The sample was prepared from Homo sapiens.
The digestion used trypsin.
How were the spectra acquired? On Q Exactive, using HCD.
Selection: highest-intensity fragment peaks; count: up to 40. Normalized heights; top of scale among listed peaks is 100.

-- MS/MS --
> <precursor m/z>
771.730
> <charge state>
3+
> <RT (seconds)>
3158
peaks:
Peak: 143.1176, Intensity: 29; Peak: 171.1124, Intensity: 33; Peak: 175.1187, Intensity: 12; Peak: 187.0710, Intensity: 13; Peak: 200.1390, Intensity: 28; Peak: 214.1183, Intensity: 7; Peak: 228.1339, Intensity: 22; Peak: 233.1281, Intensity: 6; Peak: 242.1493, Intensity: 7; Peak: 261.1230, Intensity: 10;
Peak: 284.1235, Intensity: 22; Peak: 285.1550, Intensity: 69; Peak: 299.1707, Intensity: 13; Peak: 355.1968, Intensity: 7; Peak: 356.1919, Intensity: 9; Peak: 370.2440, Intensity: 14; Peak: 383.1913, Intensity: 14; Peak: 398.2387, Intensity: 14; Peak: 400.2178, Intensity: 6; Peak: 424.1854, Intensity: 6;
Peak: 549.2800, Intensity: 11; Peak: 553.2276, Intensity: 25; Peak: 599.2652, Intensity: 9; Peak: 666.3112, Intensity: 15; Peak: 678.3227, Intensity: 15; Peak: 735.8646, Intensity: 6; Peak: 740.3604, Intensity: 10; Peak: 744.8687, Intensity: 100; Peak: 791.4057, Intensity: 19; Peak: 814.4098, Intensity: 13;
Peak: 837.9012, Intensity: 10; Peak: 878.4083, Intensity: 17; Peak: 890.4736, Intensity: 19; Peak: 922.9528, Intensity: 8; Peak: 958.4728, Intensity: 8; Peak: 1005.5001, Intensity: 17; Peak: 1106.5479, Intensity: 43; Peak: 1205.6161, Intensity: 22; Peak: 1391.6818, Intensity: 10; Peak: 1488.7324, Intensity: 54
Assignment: AVNIAGIGEPGEVTDVIEMKDR - near certain
Theoretical neutral mass: 2312.1682 Da; Share of listed intensity explained: 85%; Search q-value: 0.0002; Protein match: Titin (TTN, Q8WZ42); Position in protein: 17424-17445; Taxon: Homo sapiens; Observed mass: 2312.168 Da
Identified fragments: y13++ at 744.8687, b3 at 285.1550, y13 at 1488.7324, y9 at 1106.5479, b2 at 171.1124, a2 at 143.1176, int NI-CO at 200.1390, int GEP at 284.1235, int NI at 228.1339, y10 at 1205.6161, y6 at 791.4057, y7 at 890.4736, y8 at 1005.5001, y5 at 678.3227, a4 at 370.2440, b4 at 398.2387, int PGEV at 383.1913, int NIA at 299.1707, int GE at 187.0710, y1 at 175.1187, y4 at 549.2800, y15++ at 837.9012, y12 at 1391.6818, int PGEVTD at 599.2652, int NIAG at 356.1919, y17++ at 922.9528, y18++ at 958.4728, int IAG at 242.1493, int VN at 214.1183, y13-H2O++ at 735.8646